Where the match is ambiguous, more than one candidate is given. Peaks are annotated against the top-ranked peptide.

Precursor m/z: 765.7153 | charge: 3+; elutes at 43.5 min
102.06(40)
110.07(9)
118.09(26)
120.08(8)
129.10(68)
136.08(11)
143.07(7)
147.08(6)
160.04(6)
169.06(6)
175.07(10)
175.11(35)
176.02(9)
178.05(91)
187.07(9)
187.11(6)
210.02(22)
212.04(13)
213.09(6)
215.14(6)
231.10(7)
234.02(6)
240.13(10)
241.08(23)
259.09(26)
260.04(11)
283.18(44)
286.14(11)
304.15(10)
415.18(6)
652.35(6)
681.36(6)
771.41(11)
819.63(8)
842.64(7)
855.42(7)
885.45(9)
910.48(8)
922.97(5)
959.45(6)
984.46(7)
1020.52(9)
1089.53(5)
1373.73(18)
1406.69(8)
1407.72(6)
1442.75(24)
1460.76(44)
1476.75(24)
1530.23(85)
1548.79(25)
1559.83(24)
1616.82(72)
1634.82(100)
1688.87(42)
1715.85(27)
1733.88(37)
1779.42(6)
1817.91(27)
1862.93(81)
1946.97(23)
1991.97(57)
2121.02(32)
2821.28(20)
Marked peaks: 118.09 -> y1 +V | 175.11 -> y2 +G | 304.15 -> y3 +E | 175.07 -> b2 +SS | 681.36 -> b14^2 | 1476.75 -> b15 +D | 1634.82 -> b17 +AS | 1733.88 -> b18 +V | 1862.93 -> b19 +E | 1991.97 -> b20 +E | 2121.02 -> b21 +E | 1089.53 -> b22^2 +G | 286.14 -> y3-H2O | 415.18 -> y4-H2O | 1616.82 -> b17-H2O | 922.97 -> b19-H2O^2 | 147.08 -> a2 | 283.18 -> PGK internal | 102.06 -> imm E
Interpretation: SSPGKPPRLVGGPMDASVEEEGV (confidence 0.90)
Mods: none | Chemical formula: C97H159N27O35S | Theoretical neutral mass: 2294.1213 Da | Mass error: +1.2 ppm | Intensity explained: 43% | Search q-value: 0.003 | From protein: Cystatin-C (CST3, P01034) | Position in protein: 27-49 | Organism: Homo sapiens | Precursor neutral mass: 2294.124 Da | Residues the ladder does not order: P3-M14, A16-S17

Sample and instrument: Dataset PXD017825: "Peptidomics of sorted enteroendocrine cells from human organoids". The sample comes from Homo sapiens. Recorded for this sample: strain: hGLU-Venus ileal organoid line; material: FACS-sorted cells from ileal organoids; genotype: Venus knock-in at proglucagon locus; extract: peptide extract (acetonitrile precipitation, SPE, reduced and alkylated). Enzyme field: none; sample not digested. Data were collected on Q Exactive.